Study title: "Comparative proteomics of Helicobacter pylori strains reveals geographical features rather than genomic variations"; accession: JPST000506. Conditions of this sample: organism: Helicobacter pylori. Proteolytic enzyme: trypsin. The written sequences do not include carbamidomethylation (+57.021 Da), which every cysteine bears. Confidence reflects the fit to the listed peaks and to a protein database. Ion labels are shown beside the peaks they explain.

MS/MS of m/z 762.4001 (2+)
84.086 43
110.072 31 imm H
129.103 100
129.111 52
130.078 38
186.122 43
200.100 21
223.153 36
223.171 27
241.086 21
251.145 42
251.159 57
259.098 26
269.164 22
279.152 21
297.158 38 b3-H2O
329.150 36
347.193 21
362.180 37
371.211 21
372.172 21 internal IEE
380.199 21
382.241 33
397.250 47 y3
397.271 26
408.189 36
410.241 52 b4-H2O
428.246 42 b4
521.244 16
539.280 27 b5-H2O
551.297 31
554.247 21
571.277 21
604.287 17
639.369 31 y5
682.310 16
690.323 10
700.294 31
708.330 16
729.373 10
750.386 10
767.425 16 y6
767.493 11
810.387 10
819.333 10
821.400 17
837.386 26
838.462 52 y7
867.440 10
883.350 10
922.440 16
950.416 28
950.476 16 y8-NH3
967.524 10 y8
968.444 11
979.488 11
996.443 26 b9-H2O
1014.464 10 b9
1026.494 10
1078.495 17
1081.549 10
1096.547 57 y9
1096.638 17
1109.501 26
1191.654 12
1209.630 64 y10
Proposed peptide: EGKIEEAQELHLK (99%)
PTMs: none | Formula: C66H110N18O23 | Explained intensity: 31% | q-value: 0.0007